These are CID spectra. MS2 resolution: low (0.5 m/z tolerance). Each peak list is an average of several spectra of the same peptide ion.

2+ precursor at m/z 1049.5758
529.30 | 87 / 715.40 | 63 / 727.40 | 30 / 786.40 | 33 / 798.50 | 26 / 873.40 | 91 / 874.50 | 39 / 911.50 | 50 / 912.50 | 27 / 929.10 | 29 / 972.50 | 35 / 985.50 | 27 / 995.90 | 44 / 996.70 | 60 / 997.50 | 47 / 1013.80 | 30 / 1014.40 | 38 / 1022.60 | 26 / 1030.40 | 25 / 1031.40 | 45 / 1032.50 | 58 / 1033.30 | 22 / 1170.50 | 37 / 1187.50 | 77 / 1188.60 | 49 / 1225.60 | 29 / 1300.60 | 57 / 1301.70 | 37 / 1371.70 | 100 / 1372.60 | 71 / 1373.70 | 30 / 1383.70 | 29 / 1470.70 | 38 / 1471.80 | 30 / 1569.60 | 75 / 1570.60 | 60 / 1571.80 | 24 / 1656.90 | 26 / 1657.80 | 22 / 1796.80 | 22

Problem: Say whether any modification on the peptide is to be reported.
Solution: No modifications to list.

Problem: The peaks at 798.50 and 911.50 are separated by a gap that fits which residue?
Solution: Peak-to-peak difference 113.00; matches leucine or isoleucine (L/I), residue mass 113.08.

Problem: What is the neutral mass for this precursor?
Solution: The value is 2097.137 Da, the product of (m/z − 1.00728) and 2.

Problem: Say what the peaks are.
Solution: y12 at 1371.70 | y7 at 873.40 | y4 at 529.30 | y10 at 1187.50 | y12 13C at 1372.60 | y5 at 715.40 | y11 at 1300.60 | b8 at 911.50 | y10 13C at 1188.60 | y7 13C at 874.50 | y13 at 1470.70 | y11 13C at 1301.70 | y8 at 972.50 | y6 at 786.40 | b6 at 727.40 | y13 13C at 1471.80 | y16^2 at 929.10 | b11 at 1225.60 | b13 at 1383.70 | y17^2 at 985.50 | b8 13C at 912.50 | y14 at 1656.90 | b7 at 798.50 | b9-NH3 at 1022.60 | y14 13C at 1657.80

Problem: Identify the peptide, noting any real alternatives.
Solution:
1) KLAEWVAIQSVSAWPEKR	near certain, 99%

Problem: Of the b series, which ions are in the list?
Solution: b6, b7, b8, b11 and b13.